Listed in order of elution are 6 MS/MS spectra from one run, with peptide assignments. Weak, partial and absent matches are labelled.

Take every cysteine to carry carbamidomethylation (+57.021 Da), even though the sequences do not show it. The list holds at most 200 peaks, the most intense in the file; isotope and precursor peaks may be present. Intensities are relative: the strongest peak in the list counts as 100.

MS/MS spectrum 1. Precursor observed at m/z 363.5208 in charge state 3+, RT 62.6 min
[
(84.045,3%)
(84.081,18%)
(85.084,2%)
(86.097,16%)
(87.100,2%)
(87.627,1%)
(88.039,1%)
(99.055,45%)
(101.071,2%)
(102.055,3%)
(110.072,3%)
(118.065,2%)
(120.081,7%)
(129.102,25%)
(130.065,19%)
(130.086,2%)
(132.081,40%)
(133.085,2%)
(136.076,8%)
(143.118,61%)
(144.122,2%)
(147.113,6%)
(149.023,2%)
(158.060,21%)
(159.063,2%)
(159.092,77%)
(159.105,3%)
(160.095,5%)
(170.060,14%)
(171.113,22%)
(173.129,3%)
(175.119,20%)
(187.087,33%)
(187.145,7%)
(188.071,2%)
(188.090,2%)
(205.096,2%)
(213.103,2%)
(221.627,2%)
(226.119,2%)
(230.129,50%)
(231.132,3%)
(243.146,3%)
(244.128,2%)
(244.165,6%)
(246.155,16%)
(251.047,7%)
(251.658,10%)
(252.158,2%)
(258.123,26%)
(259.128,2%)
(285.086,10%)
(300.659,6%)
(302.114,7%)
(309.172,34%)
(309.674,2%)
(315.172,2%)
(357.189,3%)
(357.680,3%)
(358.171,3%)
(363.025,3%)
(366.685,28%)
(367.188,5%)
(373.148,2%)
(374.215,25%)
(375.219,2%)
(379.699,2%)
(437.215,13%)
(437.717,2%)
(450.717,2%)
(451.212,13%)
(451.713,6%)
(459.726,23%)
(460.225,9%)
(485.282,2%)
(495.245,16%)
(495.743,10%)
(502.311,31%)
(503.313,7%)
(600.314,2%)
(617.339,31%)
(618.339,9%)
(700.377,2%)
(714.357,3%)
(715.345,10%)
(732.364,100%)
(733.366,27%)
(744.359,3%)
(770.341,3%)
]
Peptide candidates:
- KNNAQSAAER	low, 50%
Fragment matches: 175.119 y1, 732.364 y7, 366.685 y7^2+, 243.146 b2, 357.189 b3, 714.357 b7, 357.680 b7^2+, 358.171 y3-17, 715.345 y7-17, 226.119 b2-17, 84.045 E-18 immonium, 84.081 K-17 immonium, 101.071 Q immonium, 102.055 E immonium, 85.084 K-17 immonium M+1, 367.188 y7^2+ M+1, 733.366 y7 M+1

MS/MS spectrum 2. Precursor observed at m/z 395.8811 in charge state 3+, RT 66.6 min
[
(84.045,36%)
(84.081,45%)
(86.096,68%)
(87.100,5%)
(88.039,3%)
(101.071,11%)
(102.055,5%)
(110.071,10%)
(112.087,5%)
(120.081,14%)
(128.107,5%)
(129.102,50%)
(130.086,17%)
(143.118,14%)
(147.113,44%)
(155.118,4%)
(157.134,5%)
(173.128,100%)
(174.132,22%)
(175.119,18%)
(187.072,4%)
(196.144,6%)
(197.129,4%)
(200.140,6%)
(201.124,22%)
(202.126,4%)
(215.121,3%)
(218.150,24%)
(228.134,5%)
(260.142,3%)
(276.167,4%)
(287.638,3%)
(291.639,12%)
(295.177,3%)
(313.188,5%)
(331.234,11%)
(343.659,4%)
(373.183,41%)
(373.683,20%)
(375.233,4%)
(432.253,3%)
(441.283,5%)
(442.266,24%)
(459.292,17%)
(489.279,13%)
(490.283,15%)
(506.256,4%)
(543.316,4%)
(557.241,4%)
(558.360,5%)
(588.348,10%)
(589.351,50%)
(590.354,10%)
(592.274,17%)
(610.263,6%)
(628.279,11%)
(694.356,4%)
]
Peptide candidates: unknown

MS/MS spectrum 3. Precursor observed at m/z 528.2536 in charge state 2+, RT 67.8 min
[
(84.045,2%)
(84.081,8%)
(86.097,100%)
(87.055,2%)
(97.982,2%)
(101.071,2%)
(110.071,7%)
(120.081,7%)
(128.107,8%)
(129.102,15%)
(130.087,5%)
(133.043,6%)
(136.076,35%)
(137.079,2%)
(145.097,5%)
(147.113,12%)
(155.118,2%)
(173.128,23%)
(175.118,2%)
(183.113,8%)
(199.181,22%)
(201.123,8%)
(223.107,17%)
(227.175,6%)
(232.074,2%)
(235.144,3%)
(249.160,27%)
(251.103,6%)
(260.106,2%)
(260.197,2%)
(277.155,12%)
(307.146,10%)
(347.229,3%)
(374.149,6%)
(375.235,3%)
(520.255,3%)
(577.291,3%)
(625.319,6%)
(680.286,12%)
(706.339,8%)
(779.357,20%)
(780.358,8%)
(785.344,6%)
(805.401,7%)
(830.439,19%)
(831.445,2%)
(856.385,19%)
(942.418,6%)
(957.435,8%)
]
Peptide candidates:
- IYVCNVCK	fairly high, 95%
Mods: only the fixed ones
Calculated mass: 1054.4940 Da
Error: -1.3 ppm
Backbone bonds with an ion: 6 of 7
Fragment matches: 147.113 y1, 307.146 y2, 520.255 y4, 680.286 y5, 779.357 y6, 942.418 y7, 277.155 b2, 129.102 y1-18, 130.087 y1-17, 249.160 a2, 260.106 internal VC, 374.149 internal VCN, 84.081 K-17 immonium, 86.097 L/I immonium, 87.055 N immonium, 133.043 C(cam) immonium, 136.076 Y immonium, 137.079 Y immonium M+1, 780.358 y6 M+1

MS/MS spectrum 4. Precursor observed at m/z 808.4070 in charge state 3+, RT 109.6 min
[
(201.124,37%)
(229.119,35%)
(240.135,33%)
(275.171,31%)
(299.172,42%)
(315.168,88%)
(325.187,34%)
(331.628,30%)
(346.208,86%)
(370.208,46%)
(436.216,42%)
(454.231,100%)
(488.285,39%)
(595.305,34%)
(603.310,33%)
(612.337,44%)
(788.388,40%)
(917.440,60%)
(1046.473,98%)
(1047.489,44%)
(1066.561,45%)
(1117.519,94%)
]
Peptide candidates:
- LANALEPGAVEVAAAEENADAAAQK	fairly high, 90%
Mods: none
Calculated mass: 2422.1976 Da
Error: +0.6 ppm
Backbone bonds with an ion: 11 of 24
Fragment matches: 275.171 y2, 346.208 y3, 488.285 y5, 603.310 y6, 788.388 y8, 917.440 y9, 1046.473 y10, 1117.519 y11, 299.172 b3, 370.208 b4, 612.337 b6, 595.305 b6-17, 201.124 internal VE-28, 229.119 internal VE, 325.187 internal PGAV, 454.231 internal PGAVE

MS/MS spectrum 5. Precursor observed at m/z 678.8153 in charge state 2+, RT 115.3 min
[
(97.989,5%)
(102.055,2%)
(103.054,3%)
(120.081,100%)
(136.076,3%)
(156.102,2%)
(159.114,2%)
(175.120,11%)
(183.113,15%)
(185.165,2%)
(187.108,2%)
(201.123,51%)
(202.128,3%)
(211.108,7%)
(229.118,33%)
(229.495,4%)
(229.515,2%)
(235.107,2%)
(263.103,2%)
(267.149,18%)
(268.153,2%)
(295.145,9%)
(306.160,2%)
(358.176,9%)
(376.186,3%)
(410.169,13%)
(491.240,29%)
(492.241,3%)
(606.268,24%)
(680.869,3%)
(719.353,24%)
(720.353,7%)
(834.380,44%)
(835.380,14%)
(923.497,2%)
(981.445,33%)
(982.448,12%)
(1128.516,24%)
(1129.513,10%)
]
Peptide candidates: none found

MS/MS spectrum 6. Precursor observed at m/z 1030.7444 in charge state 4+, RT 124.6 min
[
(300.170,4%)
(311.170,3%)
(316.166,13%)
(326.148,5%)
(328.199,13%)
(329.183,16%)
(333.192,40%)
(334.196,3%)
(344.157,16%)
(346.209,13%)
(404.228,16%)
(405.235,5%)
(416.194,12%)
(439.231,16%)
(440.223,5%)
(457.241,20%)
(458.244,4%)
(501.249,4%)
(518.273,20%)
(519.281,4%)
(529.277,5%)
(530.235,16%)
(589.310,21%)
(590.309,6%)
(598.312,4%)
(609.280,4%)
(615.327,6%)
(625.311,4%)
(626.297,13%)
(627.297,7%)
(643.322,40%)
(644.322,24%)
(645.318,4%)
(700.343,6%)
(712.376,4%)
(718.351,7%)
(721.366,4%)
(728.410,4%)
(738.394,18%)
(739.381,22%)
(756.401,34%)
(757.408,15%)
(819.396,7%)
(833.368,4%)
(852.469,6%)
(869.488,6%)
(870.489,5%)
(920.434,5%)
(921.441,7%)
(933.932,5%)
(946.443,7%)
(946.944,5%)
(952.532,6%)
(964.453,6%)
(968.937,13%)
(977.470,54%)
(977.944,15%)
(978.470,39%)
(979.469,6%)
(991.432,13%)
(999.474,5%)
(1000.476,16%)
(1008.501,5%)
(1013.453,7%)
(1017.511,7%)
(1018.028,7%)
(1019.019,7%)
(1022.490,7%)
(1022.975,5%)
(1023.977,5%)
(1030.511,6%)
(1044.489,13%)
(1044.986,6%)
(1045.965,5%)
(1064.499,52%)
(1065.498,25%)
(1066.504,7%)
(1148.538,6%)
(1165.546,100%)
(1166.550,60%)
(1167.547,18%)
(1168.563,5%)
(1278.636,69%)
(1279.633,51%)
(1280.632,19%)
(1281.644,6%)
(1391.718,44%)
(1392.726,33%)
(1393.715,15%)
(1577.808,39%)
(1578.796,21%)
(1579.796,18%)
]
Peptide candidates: no reliable match

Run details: Species of origin: Caenorhabditis elegans. Recorded for this sample: material: whole animals, neuronal proteins labelled by TurboID; genotype: pkc-1(nj3) loss of function; pan-neuronal TurboID; time: young adult; extract: streptavidin-enriched proteins, total peptides. The protein sample was treated with trypsin for digestion. Run on Q Exactive HF, fragmented with HCD.